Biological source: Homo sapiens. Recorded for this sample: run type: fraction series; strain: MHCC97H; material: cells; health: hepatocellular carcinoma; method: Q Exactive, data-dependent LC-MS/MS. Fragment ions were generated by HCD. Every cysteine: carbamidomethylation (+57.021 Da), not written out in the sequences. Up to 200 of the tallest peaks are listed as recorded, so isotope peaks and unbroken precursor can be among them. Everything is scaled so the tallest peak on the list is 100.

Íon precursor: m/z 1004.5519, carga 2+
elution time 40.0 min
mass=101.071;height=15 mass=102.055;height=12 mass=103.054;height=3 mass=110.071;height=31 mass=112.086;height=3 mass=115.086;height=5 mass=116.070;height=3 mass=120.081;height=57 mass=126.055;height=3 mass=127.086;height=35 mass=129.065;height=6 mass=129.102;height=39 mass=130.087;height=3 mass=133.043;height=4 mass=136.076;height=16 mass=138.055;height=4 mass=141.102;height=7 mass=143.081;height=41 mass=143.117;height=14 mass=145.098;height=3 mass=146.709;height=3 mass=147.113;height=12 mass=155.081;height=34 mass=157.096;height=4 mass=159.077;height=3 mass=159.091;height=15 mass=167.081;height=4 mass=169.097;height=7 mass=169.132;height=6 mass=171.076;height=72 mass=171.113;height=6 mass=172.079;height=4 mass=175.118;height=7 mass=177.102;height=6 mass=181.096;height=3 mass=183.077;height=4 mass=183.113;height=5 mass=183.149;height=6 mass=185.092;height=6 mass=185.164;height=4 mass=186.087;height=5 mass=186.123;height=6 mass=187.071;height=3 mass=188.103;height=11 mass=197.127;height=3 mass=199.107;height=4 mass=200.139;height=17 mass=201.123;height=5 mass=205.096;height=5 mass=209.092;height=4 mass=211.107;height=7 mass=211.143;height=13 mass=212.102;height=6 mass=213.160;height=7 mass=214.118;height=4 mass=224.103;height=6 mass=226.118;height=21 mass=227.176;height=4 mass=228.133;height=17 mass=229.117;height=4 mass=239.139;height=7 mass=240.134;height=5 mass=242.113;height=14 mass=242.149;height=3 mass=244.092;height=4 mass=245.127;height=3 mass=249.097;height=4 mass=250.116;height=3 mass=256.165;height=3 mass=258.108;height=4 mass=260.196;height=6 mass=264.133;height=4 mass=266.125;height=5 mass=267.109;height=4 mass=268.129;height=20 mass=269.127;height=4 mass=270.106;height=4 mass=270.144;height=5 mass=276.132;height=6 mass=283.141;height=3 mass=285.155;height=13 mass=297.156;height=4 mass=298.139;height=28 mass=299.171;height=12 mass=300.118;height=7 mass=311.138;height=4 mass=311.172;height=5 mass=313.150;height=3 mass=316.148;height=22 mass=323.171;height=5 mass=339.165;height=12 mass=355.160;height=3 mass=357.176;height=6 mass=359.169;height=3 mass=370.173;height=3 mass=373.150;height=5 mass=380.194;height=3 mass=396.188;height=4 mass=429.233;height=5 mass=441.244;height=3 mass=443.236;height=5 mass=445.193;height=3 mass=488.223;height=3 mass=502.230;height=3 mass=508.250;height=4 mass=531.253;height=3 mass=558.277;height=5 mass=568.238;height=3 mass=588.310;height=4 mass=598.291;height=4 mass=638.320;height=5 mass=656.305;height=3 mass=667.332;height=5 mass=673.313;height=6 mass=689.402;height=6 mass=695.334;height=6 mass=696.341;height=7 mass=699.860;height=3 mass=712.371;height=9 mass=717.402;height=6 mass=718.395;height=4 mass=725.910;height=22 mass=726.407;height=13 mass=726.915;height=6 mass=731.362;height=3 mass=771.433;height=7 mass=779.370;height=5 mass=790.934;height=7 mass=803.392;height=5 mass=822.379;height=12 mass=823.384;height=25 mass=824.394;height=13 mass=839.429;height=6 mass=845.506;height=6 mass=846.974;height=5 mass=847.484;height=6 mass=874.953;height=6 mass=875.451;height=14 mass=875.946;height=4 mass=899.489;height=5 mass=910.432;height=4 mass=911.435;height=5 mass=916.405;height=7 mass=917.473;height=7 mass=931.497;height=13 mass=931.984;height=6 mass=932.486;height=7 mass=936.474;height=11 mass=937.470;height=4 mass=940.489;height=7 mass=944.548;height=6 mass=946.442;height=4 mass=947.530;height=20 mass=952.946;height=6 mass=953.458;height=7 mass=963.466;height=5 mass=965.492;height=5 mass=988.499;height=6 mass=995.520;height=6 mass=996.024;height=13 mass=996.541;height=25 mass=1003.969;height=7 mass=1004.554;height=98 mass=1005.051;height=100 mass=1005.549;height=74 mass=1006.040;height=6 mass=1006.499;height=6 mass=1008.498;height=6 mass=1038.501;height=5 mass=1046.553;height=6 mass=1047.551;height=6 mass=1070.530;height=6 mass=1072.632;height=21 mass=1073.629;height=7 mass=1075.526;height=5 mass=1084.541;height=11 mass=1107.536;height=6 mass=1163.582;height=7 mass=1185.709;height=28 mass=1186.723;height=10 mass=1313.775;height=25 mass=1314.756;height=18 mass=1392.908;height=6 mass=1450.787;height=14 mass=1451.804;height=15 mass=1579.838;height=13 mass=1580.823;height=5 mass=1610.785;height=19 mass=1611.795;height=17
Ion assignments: 147.113 -> y1, 260.196 -> y2, 689.402 -> y6, 845.506 -> y7, 944.548 -> y8, 1072.632 -> y9, 1185.709 -> y10, 1313.775 -> y11, 725.910 -> y12^2, 1579.838 -> y13, 846.974 -> y14^2, 316.148 -> b3, 429.233 -> b4, 558.277 -> b5, 695.334 -> b6, 823.384 -> b7, 936.474 -> b8, 1163.582 -> b10, 839.429 -> b14^2, 874.953 -> b15^2, 931.497 -> b16^2, 129.102 -> y1-H2O, 130.087 -> y1-NH3, 717.402 -> y12-NH3^2, 298.139 -> b3-H2O, 996.024 -> precursor-NH3^2, 1004.554 -> precursor^2, 299.171 -> int NAL, 359.169 -> int PFN, 380.194 -> int LEH, 508.250 -> int LEHQ, 101.071 -> immonium Q, 102.055 -> immonium E, 110.071 -> immonium H, 112.086 -> immonium R-NH3, 120.081 -> immonium F, 726.407 -> y12^2+i, 726.915 -> y12^2+2i, 824.394 -> b7+i, 937.470 -> b8+i, 1005.051 -> precursor^2+i, 1005.549 -> precursor^2+2i, 1073.629 -> y9+i, 1186.723 -> y10+i
Proposed peptide: DSILEHQIQVRPFNALK
Probability: 99%
Calculated monoisotopic mass: 2007.0902 Da; Intensity explained: 42%; Backbone bonds with an ion: 12 of 16; Protein match: DNA replication licensing factor MCM4 (MCM4, P33991); Organism: Homo sapiens; Precursor neutral mass: 2007.089 Da